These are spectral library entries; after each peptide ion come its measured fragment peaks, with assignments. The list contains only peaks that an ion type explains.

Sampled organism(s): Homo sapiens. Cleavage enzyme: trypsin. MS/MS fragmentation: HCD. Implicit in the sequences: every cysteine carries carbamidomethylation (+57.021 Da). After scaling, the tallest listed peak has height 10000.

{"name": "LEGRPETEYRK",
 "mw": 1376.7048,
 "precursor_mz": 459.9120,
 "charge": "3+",
 "ms2": [[129.103, 276, "y1-H2O"], [136.077, 265, "imm(Y)"], [214.132, 456, "internal GR"], [215.141, 2676, "a2"], [227.104, 113, "internal PE"], [243.136, 682, "b2"], [343.175, 646, "internal EGR"], [440.228, 334, "internal EGRP"], [461.738, 449, "y7^2+"], [466.281, 1490, "y3"], [559.293, 489, "y9-H2O^2+"], [568.301, 8330, "y9^2+"], [595.324, 288, "y4"], [623.818, 1995, "y10-H2O^2+"], [632.823, 10000, "y10^2+"], [696.377, 579, "y5"], [905.449, 110, "y7-NH3"], [922.468, 1381, "y7"]]}
Estimated confidence: confident, 99%

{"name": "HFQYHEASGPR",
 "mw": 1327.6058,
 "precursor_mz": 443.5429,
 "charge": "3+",
 "ms2": [[102.056, 348, "imm(E)"], [110.072, 10000, "imm(H)"], [120.081, 963, "imm(F)"], [136.076, 682, "imm(Y)"], [165.103, 306, "y3^2+"], [175.119, 570, "y1"], [255.145, 306, "y2-NH3"], [257.140, 734, "a2"], [276.134, 562, "internal FQ"], [285.135, 1188, "b2"], [329.193, 502, "y3"], [357.161, 2092, "b5^2+"], [377.186, 995, "y7^2+"], [395.183, 753, "b3-H2O"], [413.193, 683, "b3"], [416.225, 2141, "y4"], [421.683, 2037, "b6^2+"], [437.539, 676, "precursor-H2O^3+"], [457.202, 469, "b7^2+"], [458.717, 426, "y8^2+"], [487.263, 3896, "y5"], [513.742, 518, "y9-H2O^2+"], [514.235, 367, "y9-NH3^2+"], [548.262, 687, "a4"], [576.257, 2205, "b4"], [596.282, 1642, "y10^2+"], [598.295, 424, "y6-H2O"], [616.306, 4485, "y6"], [713.317, 441, "b5"], [753.365, 930, "y7"], [916.429, 898, "y8"]]}
Estimated confidence: confident, 99%